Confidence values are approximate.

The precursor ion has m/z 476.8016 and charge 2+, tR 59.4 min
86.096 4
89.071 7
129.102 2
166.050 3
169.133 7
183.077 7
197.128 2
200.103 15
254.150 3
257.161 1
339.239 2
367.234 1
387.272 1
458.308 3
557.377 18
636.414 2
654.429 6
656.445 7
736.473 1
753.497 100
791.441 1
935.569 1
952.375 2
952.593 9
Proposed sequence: AQPVGLIRV
P(correct): 95%
Modifications: none | Precursor error: +2.2 ppm | Cleavages seen: 4 of 8 | Protein match: BBSome complex member BBS1 (BBS1, Q8NFJ9) | Location: 290-298 | Precursor neutral mass: 951.589 Da | Residues the ladder does not order: A1-Q2, G5-L6, I7-V9
Assigned peaks: y3 at 387.27, y5 at 557.38, y6 at 656.45, y7 at 753.50, b2 at 200.10, y2-17 at 257.16, y7-17 at 736.47, b2-17 at 183.08, parent at 952.59, int. PV-28 at 169.13, int. PV at 197.13, int. PVG at 254.15, int. PVGL at 367.23, L/I immonium at 86.10

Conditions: The sample was taken from Homo sapiens. Conditions of this sample: run type: fraction series; strain: SK-N-MC expressing HLA-A*02:01; material: cells; health: Ewing sarcoma; treatment: untreated; extract: HLA class I peptides (bb7.2 immunoprecipitation); fraction: 2. Enzyme: none (no digestion step). The instrument was Orbitrap Fusion.